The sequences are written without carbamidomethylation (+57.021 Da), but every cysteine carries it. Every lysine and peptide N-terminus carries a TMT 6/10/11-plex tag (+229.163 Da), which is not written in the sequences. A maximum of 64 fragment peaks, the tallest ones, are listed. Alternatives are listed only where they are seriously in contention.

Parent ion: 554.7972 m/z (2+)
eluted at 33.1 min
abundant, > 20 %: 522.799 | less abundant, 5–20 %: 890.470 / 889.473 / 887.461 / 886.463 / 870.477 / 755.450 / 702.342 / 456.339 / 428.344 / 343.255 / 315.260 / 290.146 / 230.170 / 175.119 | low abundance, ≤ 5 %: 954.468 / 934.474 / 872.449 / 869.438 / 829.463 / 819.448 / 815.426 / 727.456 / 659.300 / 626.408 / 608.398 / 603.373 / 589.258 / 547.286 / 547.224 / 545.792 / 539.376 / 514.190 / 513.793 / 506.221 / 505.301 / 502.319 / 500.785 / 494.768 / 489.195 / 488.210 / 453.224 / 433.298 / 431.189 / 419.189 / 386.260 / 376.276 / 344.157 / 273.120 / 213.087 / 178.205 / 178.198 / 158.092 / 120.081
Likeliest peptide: LIM(ox)SEDR
How sure: 99%
Modifications: oxidation on M3 | Chemical formula: C43[13C]4H82N11[15N]O16S | Monoisotopic mass: 1107.5797 Da | Precursor error: +0.1 ppm | Intensity explained: 73% | Bonds covered: 6 of 6 | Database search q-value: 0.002 | Protein: Trifunctional enzyme subunit beta, mitochondrial (Hadhb, Q99JY0) | Position in protein: 320-326 | Species: Mus musculus | Residues whose order the peaks leave open: none
Fragment assignments: 158.092 -> y1-NH3 | 175.119 -> y1 | 230.170 -> whole tag | 273.120 -> y2-NH3 | 290.146 -> y2 | 315.260 -> a1 | 343.255 -> b1 | 419.189 -> y3 | 428.344 -> a2 | 456.339 -> b2 | 488.210 -> y4-H2O | 489.195 -> y4-NH3 | 506.221 -> y4 | 522.799 -> p-CH4SO++ | 539.376 -> b3-CH4SO | 545.792 -> p-H2O++ | 589.258 -> y5-CH4SO | 603.373 -> b3 | 626.408 -> b4-CH4SO | 702.342 -> y6-CH4SO | 755.450 -> b5-CH4SO | 819.448 -> b5 | 870.477 -> b6-CH4SO | 934.474 -> b6

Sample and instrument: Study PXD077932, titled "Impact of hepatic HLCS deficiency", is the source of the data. Source species: Mus musculus. The proteins were cleaved with trypsin. Data were collected with HCD fragmentation on Orbitrap Fusion Lumos.